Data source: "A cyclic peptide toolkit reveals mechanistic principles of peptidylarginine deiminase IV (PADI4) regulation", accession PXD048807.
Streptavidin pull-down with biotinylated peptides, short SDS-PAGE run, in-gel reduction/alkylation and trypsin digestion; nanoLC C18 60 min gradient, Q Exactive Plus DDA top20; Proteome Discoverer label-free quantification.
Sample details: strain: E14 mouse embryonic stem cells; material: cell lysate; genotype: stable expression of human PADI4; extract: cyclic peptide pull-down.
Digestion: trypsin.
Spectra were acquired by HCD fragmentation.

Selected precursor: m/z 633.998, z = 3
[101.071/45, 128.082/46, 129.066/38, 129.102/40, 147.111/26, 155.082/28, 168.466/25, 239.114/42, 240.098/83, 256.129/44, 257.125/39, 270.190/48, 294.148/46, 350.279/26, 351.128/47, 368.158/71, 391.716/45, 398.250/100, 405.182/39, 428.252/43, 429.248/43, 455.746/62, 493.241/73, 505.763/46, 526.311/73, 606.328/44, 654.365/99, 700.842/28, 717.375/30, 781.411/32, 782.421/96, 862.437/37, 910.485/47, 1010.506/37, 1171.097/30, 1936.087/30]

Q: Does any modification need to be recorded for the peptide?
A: Yes, report oxidation on M14.

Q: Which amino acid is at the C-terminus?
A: Lysine, written K.

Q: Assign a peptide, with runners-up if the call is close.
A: RLQQQQQQQQLAQM(ox)K (confidence 99%)

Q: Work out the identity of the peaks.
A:
immonium Q	101.071
y1-H2O	129.102
y1	147.111
int. QQ	257.125
b2	270.190
y2	294.148
b6++	391.716
b3	398.250
y3-NH3	405.182
y4-CH4SO	429.248
b7++	455.746
y4	493.241
b4	526.311
y5	606.328
b5	654.365
b6	782.421
y7	862.437
b7	910.485

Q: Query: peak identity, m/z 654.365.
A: m/z 654.365 is labelled b5, which refers to the first 5 residues (RLQQQ), charge 1+.

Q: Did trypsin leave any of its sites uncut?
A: Missed sites: 1, after R1.

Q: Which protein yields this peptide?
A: GRB10-interacting GYF protein 2 (Gigyf2, Q6Y7W8), residues 909 to 923.